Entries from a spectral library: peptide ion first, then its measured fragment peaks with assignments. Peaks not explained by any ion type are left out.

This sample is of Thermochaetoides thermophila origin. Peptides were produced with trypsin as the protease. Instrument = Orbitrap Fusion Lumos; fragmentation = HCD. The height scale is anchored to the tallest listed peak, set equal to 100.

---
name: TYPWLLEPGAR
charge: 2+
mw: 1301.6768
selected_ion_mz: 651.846
peak_list:
  237.123: 53  # a2
  256.144: 36  # int. PW-CO
  265.118: 10  # b2
  284.139: 71  # int. PW
  383.202: 8  # y4-NH3
  397.223: 22  # int. PWL
  400.230: 51  # y4
  519.790: 60  # y9++
  529.273: 25  # y5
  642.357: 66  # y6
  755.440: 100  # y7
  941.518: 38  # y8
  1038.571: 65  # y9
Conf.: near certain, 99%